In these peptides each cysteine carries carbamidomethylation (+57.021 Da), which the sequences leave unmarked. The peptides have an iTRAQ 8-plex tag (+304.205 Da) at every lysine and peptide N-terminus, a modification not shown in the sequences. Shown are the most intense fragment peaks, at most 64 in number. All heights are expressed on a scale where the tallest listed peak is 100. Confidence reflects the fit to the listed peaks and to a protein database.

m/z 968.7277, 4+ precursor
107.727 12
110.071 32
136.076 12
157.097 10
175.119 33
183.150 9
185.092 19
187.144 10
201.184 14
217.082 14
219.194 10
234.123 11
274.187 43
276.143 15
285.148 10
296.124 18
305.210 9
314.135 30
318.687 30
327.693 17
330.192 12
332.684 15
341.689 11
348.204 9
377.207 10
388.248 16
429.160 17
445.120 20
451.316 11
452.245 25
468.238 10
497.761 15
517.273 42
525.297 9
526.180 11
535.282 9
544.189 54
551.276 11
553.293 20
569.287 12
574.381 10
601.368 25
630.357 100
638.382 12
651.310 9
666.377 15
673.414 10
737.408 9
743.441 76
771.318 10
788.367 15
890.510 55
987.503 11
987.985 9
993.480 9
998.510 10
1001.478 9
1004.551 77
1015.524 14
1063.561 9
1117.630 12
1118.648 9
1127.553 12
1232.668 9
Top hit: M[Dioxidation]TIAGTTDSPTDVTHHPIPSEDDINFILNEVR
Probability: 0.40
Precursor neutral mass: 3870.882 Da
Annotation:
107.727 12 ?
110.071 32 immonium H
136.076 12 ?
157.097 10 int SP-CO
175.119 33 y1
183.150 9 ?
185.092 19 int SP
187.144 10 ?
201.184 14 ?
217.082 14 int TD
219.194 10 ?
234.123 11 ?
274.187 43 y2
276.143 15 ?
285.148 10 ?
296.124 18 int PTD-H2O
305.210 9 cleaved tag
314.135 30 int PTD
318.687 30 ?
327.693 17 ?
330.192 12 ?
332.684 15 ?
341.689 11 ?
348.204 9 int HPI
377.207 10 ?
388.248 16 ?
429.160 17 int PSED
445.120 20 ?
451.316 11 ?
452.245 25 ?
468.238 10 b1
497.761 15 ?
517.273 42 y4
525.297 9 ?
526.180 11 ?
535.282 9 ?
544.189 54 int PSEDD
551.276 11 b2-H2O
553.293 20 ?
569.287 12 b2
574.381 10 ?
601.368 25 ?
630.357 100 y5
638.382 12 ?
651.310 9 int PTDVTH
666.377 15 ?
673.414 10 ?
737.408 9 ?
743.441 76 y6
771.318 10 ?
788.367 15 ?
890.510 55 y7
987.503 11 ?
987.985 9 ?
993.480 9 ?
998.510 10 ?
1001.478 9 b16++
1004.551 77 y8
1015.524 14 ?
1063.561 9 ?
1117.630 12 y9
1118.648 9 y9 13C
1127.553 12 b8
1232.668 9 y10

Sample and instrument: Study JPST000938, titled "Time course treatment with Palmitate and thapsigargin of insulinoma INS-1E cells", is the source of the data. In terms of species, the sample is from Rattus rattus. The sample: material: INS-1E insulinoma cells; strain: INS-1E. The enzyme used for digestion was trypsin. Acquired on LTQ Orbitrap Velos with HCD.